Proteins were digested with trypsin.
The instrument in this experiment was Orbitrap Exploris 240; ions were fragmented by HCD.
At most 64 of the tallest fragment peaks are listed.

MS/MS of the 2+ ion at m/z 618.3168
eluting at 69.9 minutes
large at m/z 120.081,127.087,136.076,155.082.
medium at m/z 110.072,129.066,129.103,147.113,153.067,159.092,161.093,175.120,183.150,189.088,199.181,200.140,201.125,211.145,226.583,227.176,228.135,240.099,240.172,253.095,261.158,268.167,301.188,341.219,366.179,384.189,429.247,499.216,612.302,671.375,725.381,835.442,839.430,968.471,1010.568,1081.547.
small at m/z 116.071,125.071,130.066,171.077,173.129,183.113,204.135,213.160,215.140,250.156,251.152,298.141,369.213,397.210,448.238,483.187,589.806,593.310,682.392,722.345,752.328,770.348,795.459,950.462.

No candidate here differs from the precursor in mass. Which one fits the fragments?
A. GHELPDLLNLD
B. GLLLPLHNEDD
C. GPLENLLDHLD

Pick C, GPLENLLDHLD.

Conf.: firm
Fragment ions: {"y3": 384.189, "y4": 499.216, "y5": 612.302, "y6": 725.381, "y7": 839.430, "y8": 968.471, "y9": 1081.547, "y10 2+": 589.806, "b2": 155.082, "b3": 268.167, "b4": 397.210, "y3-H2O": 366.179, "y8-H2O": 950.462, "b3-H2O": 250.156, "a2": 127.087, "a3": 240.172, "a4": 369.213, "int(PL-CO)": 183.150, "int(LL-CO)": 199.181, "int(NL-CO)": 200.140, "int(PL)": 211.145, "int(LL)": 227.176, "int(NL)": 228.135, "int(HL)": 251.152, "int(DH)": 253.095, "int(NLL)": 341.219, "imm(H)": 110.072}